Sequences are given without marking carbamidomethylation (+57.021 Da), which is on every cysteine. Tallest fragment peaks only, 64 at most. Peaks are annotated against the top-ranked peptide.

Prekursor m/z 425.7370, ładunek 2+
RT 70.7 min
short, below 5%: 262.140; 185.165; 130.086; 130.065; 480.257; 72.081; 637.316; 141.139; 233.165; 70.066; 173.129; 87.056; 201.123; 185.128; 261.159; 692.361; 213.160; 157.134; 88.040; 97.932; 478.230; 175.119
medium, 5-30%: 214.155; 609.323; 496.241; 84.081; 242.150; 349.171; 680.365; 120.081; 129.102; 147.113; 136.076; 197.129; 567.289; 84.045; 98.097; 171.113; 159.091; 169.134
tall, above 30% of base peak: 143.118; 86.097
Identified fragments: immonium L/I at 86.097, a2 at 214.155, y5 at 609.323, y4 at 496.241, immonium K-17 at 84.081, b2 at 242.150, y1-18 at 129.102, y1 at 147.113, immonium Y at 136.076, immonium Q-17 at 84.045, y2 at 262.140, y1-17 at 130.086, immonium D at 88.040, y4-18 at 478.230
Proposed peptide: QILYADK (90%)
Modifications: none | Molecular formula: C39H63N9O12 | Error: -0.2 ppm | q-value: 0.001 | Protein match: Gamma-sarcoglycan (NEMVEDRAFT_v1g246044, A7SLK0) | Protein positions: 148-154 | Protein's organism: Nematostella vectensis | Precursor neutral mass: 849.459 Da

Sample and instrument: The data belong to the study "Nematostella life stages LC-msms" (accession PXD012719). Species: Nematostella vectensis. Cleaved with trypsin. Acquisition: HCD on Q Exactive.